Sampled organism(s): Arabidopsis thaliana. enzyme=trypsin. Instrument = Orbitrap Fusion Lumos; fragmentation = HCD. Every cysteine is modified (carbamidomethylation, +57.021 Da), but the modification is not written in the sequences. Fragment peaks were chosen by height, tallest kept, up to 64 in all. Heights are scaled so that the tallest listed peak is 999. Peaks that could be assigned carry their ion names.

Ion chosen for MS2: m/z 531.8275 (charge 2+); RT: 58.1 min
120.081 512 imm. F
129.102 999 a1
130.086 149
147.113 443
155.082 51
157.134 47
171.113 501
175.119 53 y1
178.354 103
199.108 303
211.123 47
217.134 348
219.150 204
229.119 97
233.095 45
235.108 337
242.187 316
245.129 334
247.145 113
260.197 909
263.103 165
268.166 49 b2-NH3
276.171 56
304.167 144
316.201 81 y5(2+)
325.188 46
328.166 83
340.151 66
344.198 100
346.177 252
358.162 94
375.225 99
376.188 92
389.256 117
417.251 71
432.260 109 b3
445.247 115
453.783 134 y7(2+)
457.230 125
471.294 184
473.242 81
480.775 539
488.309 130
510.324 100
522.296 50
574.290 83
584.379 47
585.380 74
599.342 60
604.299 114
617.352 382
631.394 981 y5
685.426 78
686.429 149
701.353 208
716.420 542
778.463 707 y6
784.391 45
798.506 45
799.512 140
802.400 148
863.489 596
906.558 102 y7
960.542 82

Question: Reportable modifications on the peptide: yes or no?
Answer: The answer is yes: carbamylation on the N-terminus.

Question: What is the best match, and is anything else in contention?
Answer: (carb)-IKFPLVFR
Estimated probability: 85%
Runners-up: -

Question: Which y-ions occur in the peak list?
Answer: y1, y5, y6 and y7.

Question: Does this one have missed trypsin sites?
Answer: Missed sites: 1, after K2.